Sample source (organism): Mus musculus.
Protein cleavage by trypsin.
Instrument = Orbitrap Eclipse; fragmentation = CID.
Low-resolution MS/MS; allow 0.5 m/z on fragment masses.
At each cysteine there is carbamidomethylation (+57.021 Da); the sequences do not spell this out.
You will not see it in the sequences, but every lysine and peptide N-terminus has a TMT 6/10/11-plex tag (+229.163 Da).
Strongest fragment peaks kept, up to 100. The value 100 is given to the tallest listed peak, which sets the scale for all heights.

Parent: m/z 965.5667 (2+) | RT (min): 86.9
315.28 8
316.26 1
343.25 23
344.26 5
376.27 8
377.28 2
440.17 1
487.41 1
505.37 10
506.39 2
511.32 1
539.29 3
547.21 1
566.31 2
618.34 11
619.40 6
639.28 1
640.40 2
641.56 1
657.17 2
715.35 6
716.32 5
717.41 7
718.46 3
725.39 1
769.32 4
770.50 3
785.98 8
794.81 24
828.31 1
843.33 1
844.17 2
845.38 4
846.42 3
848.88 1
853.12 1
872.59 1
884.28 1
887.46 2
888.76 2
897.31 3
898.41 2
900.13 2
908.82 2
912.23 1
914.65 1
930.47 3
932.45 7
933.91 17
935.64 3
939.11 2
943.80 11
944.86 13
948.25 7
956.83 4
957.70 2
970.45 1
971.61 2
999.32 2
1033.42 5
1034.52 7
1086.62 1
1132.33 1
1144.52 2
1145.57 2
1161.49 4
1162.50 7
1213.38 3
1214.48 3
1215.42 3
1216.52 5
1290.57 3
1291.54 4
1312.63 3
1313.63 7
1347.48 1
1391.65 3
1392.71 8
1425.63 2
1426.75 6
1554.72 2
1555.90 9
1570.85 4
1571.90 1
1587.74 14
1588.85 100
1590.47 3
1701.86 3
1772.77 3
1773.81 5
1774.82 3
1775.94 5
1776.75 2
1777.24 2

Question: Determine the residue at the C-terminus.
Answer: Lysine, symbol K.

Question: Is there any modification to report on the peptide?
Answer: The answer is no.

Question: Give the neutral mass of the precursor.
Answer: Multiplying (m/z − 1.00728) by 2 gives a neutral mass of 1929.119 Da.

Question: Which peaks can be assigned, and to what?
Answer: [(794.81, "y12^2"), (343.25, "b1"), (1587.74, "y12"), (618.34, "y3"), (505.37, "y2"), (376.27, "y1"), (315.28, "a1"), (932.45, "y6"), (717.41, "y4"), (1033.42, "y7"), (1570.85, "y12-NH3"), (769.32, "b5"), (1161.49, "y8"), (845.38, "y5"), (718.46, "y4 isotope"), (1312.63, "b10"), (539.29, "b3"), (1391.65, "y10"), (1290.57, "y9"), (506.39, "y2 isotope"), (1144.52, "y8-NH3"), (640.40, "b4"), (377.28, "y1 isotope"), (1145.57, "y8-NH3 isotope"), (1571.90, "y12-NH3 isotope"), (641.56, "b4 isotope")]

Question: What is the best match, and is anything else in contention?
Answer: IPVTEQTSQVIEK (prob. 0.99)

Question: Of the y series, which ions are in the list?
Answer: y1, y2, y3, y4, y5, y6, y7, y8, y9, y10 and y12.